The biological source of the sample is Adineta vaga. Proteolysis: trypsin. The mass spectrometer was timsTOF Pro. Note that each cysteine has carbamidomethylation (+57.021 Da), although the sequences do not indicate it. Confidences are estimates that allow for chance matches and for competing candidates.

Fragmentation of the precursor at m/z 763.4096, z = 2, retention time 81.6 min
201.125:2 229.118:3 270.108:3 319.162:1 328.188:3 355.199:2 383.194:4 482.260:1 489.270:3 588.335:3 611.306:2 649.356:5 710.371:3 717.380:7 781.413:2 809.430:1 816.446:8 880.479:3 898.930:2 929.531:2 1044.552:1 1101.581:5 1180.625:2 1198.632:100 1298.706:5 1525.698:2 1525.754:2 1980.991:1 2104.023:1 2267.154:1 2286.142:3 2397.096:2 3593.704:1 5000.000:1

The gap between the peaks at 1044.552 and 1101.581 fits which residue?
The spacing comes out at 57.029. That corresponds to glycine (G), residue mass 57.021.

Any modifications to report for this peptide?
No, none.

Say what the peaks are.
319.162  y3 +GDK
489.270  y5 +AV
588.335  y6 +V
717.380  y7 +E
816.446  y8 +V
929.531  y9 +I
1044.552  y10 +D
1101.581  y11 +G
1198.632  y12 +P
649.356  y13^2 +V
229.118  b2 +DL
328.188  b3 +V
482.260  b5 +PG
710.371  b7 +DI
809.430  b8 +V
1180.625  y12-18
201.125  a2
270.108  PGD internal
383.194  PGDI internal
611.306  PGDIVE internal

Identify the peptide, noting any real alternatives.
DLVPGDIVEVAVGDK
Match confidence: high, 99%

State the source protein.
Calcium-transporting ATPase (XAT740_LOCUS12403, A0A814FN73, Adineta ricciae), residues 1461 to 1475; number of other genes with the same peptide: 3.

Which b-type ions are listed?
b2, b3, b5, b7 and b8.

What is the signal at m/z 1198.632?
m/z 1198.632 corresponds to y12, i.e. the last 12 residues (PGDIVEVAVGDK), charge 1+.